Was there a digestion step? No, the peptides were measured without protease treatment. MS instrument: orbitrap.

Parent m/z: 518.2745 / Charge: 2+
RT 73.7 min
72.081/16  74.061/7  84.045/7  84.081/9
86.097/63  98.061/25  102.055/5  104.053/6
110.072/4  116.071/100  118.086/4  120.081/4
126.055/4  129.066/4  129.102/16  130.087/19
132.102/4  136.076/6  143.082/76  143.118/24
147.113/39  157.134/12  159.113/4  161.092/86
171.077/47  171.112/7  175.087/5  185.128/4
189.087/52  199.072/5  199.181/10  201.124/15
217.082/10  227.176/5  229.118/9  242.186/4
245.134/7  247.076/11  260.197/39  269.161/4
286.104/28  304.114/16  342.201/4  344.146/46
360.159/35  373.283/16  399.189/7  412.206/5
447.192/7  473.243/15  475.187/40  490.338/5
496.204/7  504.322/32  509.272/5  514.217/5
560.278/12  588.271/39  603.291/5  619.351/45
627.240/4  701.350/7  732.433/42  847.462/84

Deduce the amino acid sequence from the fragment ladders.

Taking the precursor at m/z 518.2745 with its charge of 2+, we get a neutral mass of 1034.534 Da.

y-ion series, C-terminus onward, starting at 19.018 (water plus a proton):
y1 147.113: +128.095 = K
y2 260.197: +113.084 = L/I
y3 373.283: +113.086 = L/I
y4 504.322: +131.039 = M
y5 619.351: +115.029 = D
y6 732.433: +113.082 = L/I
y7 847.462: +115.029 = D
Gap from the last y ion to MH+: 188.08 = a gap, perhaps G + M, or S + T

b ions: N-terminus first, starting mass one proton (1.007):
b2 189.087: +188.080 = a gap, perhaps G + M, or S + T
b3 304.114: +115.027 = D

Partial sequence: <gap 188.080>DLDMLLK. Read L as L or I.

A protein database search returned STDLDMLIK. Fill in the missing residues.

Gap 188.080 -> ST (188.080)
Calculated mass 1034.532 Da; observed 1034.534 Da.

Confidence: near certain
Peak labels:
- 74.061: T immonium
- 84.081: K-NH3 immonium
- 86.097: L/I immonium
- 104.053: M immonium
- 129.102: y_1-H2O
- 130.087: y_1-NH3
- 147.113: y_1
- 161.092: a_2
- 171.077: b_2-H2O
- 189.087: b_2
- 199.072: int TD-H2O
- 199.181: int LI-CO
- 201.124: int DL-CO
- 217.082: int TD
- 227.176: int LI
- 229.118: int DL
- 242.186: y_2-H2O
- 245.134: int ML
- 247.076: int DM
- 260.197: y_2
- 286.104: b_3-H2O
- 304.114: b_3
- 344.146: int DLD
- 360.159: int LDM
- 373.283: y_3
- 399.189: b_4-H2O
- 473.243: int LDML
- 475.187: int DLDM
- 504.322: y_4
- 509.272: p-H2O++
- 514.217: b_5-H2O
- 619.351: y_5
- 732.433: y_6
- 847.462: y_7